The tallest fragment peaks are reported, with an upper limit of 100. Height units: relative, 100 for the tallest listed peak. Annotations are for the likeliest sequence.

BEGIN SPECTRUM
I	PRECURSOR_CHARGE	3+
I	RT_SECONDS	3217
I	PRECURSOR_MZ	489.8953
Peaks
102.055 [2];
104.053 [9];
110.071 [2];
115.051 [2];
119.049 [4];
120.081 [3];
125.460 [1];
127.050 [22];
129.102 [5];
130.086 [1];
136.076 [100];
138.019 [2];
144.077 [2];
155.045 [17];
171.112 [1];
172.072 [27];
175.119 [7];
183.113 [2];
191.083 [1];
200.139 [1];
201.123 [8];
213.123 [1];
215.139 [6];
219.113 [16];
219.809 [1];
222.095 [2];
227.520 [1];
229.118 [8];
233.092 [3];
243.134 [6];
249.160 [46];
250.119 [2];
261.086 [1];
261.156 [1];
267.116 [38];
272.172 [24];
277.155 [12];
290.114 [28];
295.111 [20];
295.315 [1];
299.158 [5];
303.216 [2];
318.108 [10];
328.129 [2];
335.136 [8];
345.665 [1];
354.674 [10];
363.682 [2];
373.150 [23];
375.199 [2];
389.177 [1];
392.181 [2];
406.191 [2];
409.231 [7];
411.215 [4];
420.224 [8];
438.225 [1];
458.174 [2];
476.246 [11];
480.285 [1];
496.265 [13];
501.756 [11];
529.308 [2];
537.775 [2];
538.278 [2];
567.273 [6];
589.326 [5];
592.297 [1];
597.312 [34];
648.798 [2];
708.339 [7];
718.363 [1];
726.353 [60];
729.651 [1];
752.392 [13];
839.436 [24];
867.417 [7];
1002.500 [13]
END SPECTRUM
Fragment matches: {"175.119": "y1", "272.172": "y2", "409.231": "y3", "496.265": "y4", "597.312": "y5", "299.158": "y5²⁺", "726.353": "y6", "363.682": "y6²⁺", "839.436": "y7", "420.224": "y7²⁺", "1002.500": "y8", "501.756": "y8²⁺", "567.273": "y9²⁺", "648.798": "y10²⁺", "172.072": "b2", "335.136": "b3", "708.339": "y6-H2O", "354.674": "y6-H2O²⁺", "411.215": "y7-H2O²⁺", "155.045": "b2-NH3", "318.108": "b3-NH3", "144.077": "a2", "215.139": "internal-IE-CO", "243.134": "internal-IE", "249.160": "internal-YI-CO", "267.116": "internal-YM-CO", "277.155": "internal-YI", "295.111": "internal-YM", "458.174": "internal-YMY", "102.055": "imm E", "104.053": "imm M", "110.071": "imm H", "136.076": "imm Y"}
Candidate: GNYMYIETSHPR - high
Modifications: none; Molecular formula: C64H94N18O20S; Theoretical neutral mass: 1466.6612 Da; Error: +1.9 ppm; Matched intensity: 73%; Bonds covered: 10 of 11; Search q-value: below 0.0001; Protein match: MAM domain-containing protein (NEMVEDRAFT_v1g207188, A7S5N4); Measured neutral mass: 1466.664 Da; Order not fixed by the main ion series: G1-N2

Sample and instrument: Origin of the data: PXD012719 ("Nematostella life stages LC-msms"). Sample source (organism): Nematostella vectensis. For digestion, trypsin was used. Instrument = Q Exactive; fragmentation = HCD.